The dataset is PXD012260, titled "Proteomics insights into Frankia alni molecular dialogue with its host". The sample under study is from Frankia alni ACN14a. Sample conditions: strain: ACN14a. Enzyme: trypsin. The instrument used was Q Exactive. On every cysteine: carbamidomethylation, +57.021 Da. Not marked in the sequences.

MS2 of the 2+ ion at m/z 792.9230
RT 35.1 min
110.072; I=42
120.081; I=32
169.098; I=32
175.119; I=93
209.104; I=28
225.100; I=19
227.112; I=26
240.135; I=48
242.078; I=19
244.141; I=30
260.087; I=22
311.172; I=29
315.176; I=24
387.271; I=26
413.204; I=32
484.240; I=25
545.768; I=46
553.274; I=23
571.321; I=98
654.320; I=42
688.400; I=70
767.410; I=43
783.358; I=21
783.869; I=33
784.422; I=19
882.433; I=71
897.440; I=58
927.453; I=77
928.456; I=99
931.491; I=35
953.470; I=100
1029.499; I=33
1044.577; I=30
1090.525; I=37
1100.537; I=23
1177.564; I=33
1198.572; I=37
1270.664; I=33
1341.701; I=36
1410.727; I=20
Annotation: 175.119 [y1]; 227.112 [b2-NH3]; 244.141 [b2]; 315.176 [b3]; 387.271 [y3]; 688.400 [y6]; 897.440 [b9]; 931.491 [y9]; 1044.577 [y10]; 1198.572 [b12]; 1270.664 [y12]; 1341.701 [y13]; 1410.727 [b14]
Interpretation: SRAPELGADTAEVLR
Match confidence: high, 99%
PTMs: none | Precursor error: +3.0 ppm | Matched intensity: 31% | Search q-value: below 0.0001 | Taxon: Frankia alni | Observed mass: 1583.831 Da
Another precursor seems to contribute: GSDFSHADLTGSSFR, charge 2, m/z 792.36; its peaks: 260.087 [b3]; 553.274 [y5]; 654.320 [y6]; 767.410 [y7]; 882.433 [y8]; 953.470 [y9]; 1090.525 [y10]; 1177.564 [y11]